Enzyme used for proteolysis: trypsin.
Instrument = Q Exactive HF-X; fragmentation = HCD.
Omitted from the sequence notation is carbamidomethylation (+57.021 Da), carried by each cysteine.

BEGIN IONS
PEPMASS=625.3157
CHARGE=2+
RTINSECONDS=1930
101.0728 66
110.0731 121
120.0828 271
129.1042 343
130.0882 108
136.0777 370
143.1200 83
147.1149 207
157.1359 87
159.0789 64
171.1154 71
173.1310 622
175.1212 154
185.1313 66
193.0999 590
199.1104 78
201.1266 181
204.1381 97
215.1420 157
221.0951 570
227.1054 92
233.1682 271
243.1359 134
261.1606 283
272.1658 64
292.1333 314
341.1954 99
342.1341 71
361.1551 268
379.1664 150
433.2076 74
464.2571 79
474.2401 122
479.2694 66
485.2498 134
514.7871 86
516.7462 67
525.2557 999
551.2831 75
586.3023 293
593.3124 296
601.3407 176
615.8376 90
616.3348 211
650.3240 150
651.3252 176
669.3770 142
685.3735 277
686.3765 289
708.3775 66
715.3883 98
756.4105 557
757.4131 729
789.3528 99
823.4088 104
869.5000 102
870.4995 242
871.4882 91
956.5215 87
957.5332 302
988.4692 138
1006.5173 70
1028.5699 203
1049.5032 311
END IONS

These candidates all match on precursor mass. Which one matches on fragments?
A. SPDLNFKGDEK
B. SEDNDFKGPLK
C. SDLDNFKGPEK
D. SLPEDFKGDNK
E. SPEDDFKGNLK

Best fit: D

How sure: secure
Matched peaks:
F immonium 120.08
y1-H2O 129.10
y1-NH3 130.09
y1 147.11
a2 173.13
b2 201.13
y2 261.16
internal PED 342.13
y4 433.21
y9-NH3 2+ 516.75
y9 2+ 525.26
y6 708.38
y7 823.41
y9 1049.50